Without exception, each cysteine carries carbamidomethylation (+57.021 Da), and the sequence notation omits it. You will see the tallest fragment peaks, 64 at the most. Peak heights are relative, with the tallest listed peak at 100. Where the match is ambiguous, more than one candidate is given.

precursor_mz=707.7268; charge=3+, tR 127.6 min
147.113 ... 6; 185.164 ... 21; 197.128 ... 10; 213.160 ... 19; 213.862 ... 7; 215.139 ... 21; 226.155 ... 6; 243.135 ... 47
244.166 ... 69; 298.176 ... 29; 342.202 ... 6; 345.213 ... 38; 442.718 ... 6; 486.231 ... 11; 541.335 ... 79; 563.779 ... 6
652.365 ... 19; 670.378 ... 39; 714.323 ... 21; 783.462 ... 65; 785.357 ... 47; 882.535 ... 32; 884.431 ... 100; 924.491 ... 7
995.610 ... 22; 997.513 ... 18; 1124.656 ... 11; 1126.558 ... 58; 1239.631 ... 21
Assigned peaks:
- 147.11: y1 +K
- 244.17: y2 +P
- 345.21: y3 +T
- 541.34: y5 +PV
- 670.38: y6 +E
- 783.46: y7 +L
- 882.54: y8 +V
- 995.61: y9 +L
- 1124.66: y10 +E
- 486.23: b5
- 714.32: b7 +PM
- 785.36: b8 +A
- 884.43: b9 +V
- 442.72: b9++
- 997.51: b10 +I
- 1126.56: b11 +E
- 563.78: b11++
- 1239.63: b12 +L
- 226.16: y2-H2O
- 652.37: y6-H2O
- 185.16: internal VI-CO
- 197.13: internal PV
- 213.16: internal VI
- 215.14: internal IE-CO
- 243.14: internal IE
- 298.18: internal PVT
- 342.20: internal VIE
Candidate: KGDNAPMAVIELVLEPVTPK (0.99)
Chemical formula: C95H161N23O29S | Calculated monoisotopic mass: 2120.1551 Da | Mass error: +1.6 ppm | Bond coverage: 13 of 19

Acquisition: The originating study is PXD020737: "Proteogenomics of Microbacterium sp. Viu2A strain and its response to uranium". The sample material stems from Microbacterium sp. Sample conditions: strain: Viu2A. Proteins were proteolysed with trypsin. Spectrometer: Q Exactive HF.